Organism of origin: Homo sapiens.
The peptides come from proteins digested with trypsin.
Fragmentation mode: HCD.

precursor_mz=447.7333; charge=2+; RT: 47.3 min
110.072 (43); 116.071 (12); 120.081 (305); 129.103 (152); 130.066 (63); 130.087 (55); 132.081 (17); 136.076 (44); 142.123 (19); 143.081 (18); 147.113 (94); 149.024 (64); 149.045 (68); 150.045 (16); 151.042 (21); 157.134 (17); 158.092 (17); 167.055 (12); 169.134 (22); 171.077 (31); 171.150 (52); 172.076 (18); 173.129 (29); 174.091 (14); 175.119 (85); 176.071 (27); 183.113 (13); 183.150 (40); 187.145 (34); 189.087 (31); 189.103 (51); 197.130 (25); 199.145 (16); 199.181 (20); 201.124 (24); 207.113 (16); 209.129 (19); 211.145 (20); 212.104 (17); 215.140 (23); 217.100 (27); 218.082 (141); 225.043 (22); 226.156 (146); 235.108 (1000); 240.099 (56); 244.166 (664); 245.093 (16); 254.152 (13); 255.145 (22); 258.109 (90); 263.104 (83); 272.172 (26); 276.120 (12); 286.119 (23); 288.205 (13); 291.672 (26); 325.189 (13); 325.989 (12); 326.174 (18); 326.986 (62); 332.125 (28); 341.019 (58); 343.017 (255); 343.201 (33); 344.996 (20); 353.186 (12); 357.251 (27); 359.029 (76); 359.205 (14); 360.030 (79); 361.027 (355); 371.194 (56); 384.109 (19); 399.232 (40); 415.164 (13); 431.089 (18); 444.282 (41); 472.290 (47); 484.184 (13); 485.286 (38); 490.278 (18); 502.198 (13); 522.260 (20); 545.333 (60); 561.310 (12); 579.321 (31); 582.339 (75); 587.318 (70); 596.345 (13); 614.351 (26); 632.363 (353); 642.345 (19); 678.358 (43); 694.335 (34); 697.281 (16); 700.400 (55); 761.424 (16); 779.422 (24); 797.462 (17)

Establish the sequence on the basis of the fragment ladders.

For precursor m/z 447.7333 and charge 2+: neutral mass 893.452 Da.

In the y series, reading runs from the C-terminus and begins at water plus a proton (19.018):
y1 147.113: +128.095 = K
y2 244.166: +97.053 = P
y3 357.251: +113.085 = L/I
y4 444.282: +87.031 = S
y5 545.333: +101.051 = T
y6 632.363: +87.030 = S
Beyond the last y ion, up to the whole peptide (MH+): 262.10 = a gap that fits D + F, or M + M (order open)

Partial sequence: {262.10}STSLPK. I and L are not distinguished.

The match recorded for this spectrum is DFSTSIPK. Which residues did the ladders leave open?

262.10 Da is DF, whose residues add up to 262.095.
Whole peptide: calculated 893.449 Da, measured 893.452.

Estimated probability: 0.99
Peak assignments: immonium F = 120.081, y1-H2O = 129.103, y1-NH3 = 130.087, y1 = 147.113, internal-ST-H2O = 171.077, internal-SI-CO = 173.129, internal-SI-H2O = 183.113, internal-IP-CO = 183.150, internal-ST = 189.087, internal-SI = 201.124, internal-IP = 211.145, y2-H2O = 226.156, a2 = 235.108, y2 = 244.166, b2-H2O = 245.093, internal-STS-H2O = 258.109, b2 = 263.104, internal-STS = 276.120, b3-H2O = 332.125, y3 = 357.251, y4 = 444.282, y5 = 545.333, y6-H2O = 614.351, y6 = 632.363, y7-H2O = 761.424